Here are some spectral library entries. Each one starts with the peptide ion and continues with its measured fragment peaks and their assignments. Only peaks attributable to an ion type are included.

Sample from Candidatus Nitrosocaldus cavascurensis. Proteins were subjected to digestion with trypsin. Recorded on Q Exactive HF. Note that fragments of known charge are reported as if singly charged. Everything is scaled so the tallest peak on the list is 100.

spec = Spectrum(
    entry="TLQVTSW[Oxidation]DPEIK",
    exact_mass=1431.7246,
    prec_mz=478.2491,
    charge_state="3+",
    MZ=np.array([101.0712, 129.1022, 130.0863, 147.1127, 159.0917, 187.1440, 215.1389, 243.6490, 260.1965, 311.1714, 329.1815, 340.1859, 342.1288, 343.1972, 389.2390, 442.2648, 486.2915, 601.3181, 785.3801, 803.3887, 890.4230]),
    intensity=np.array([26, 12, 7, 14, 5, 67, 20, 7, 32, 13, 7, 13, 12, 28, 4, 9, 100, 17, 28, 4, 6]),
    annotation=["immonium Q", "y1-H2O+", "y1-NH3+", "y1+", "immonium W", "a2+", "b2+", "y4++", "y2+", "int QVT-H2O", "int QVT", "int PEI", "int DPE", "b3+", "y3+", "b4+", "y4+", "y5+", "y6-H2O+", "y6+", "y7+"]
)
Est. probability: 0.90